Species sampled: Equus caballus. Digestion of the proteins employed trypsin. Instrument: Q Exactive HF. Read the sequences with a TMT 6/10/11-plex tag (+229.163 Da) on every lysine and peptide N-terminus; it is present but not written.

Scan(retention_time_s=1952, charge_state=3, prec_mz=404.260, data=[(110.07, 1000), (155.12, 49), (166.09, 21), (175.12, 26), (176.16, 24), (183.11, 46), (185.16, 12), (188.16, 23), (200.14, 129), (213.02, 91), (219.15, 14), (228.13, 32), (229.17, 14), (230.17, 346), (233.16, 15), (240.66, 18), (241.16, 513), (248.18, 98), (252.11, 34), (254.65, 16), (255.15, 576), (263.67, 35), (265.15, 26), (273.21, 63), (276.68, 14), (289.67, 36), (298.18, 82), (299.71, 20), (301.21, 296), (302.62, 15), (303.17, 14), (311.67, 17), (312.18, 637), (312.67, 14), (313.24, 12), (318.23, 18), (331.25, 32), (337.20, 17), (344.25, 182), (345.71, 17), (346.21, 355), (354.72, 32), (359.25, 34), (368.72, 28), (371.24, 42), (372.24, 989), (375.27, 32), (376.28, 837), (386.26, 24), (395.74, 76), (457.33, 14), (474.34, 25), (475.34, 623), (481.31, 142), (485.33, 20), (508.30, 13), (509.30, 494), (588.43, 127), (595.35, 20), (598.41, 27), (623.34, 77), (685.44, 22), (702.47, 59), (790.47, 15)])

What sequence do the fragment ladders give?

A precursor at m/z 404.260 with charge 3+ means a neutral mass of 1209.758 Da.

Stepping through the y ions from the C-terminus, beginning from water plus a proton (19.018):
y1 376.28: +357.26 = K(+229.16)
y2 475.34: +99.06 = V
y3 588.43: +113.09 = L/I
y4 702.47: +114.04 = N
Beyond the last y ion, up to the whole peptide (MH+): 508.30 = an unassigned stretch

b series, N-terminal end first, starting from the mass of a proton (1.007):
b1 301.21: +300.20 = A with the terminal +229.16
b2 372.24: +71.03 = A
b3 509.30: +137.06 = H
b4 623.34: +114.04 = N
From the final b ion to the whole peptide (MH+ minus water): 569.41 = an unassigned stretch

The peptide assignment is AAHNLVK, for which the calculated mass is 1209.760 Da. These steps cannot tell L from I.

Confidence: 0.99
Ion assignments: Imm-H (110.07), int. NL-CO (200.14), int. NL (228.13), intact tag (230.17), int. HN (252.11), b3 2+ (255.15), a1 (273.21), b1 (301.21), b4-H2O 2+ (303.17), b4 2+ (312.18), a2 (344.25), y1-NH3 (359.25), b5 2+ (368.72), b2 (372.24), y1 (376.28), y2-H2O (457.33), y2 (475.34), a3 (481.31), b3 (509.30), y3 (588.43), a4 (595.35), b4 (623.34), y4-NH3 (685.44), y4 (702.47)